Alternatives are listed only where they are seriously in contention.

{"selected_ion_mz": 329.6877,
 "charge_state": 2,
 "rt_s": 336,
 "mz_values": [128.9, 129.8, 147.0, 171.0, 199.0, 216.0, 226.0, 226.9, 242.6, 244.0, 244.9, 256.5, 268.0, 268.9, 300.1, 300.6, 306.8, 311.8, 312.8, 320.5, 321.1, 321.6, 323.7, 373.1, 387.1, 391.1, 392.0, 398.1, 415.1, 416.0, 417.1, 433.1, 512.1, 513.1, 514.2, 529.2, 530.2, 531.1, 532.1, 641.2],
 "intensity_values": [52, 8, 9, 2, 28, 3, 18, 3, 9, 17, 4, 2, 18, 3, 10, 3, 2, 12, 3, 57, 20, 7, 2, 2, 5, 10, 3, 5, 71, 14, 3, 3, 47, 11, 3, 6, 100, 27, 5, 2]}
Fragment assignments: 226.0 = b2, 242.6 = b6^2, 320.5 = precursor-H2O^2, 433.1 = y5, 530.2 = y6, 531.1 = y6 M+1
Best candidate: KPGSGGR 50%; alternatively KSPGGGR 5%
Measured neutral mass: 657.361 Da

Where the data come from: The material is from Homo sapiens. The sample: material: blood serum; extract: polymeric IgA1 fraction. The peptides come from proteins digested with trypsin. Spectra from LTQ Orbitrap Velos. Fragment masses are of low resolution, good to about 0.5 m/z.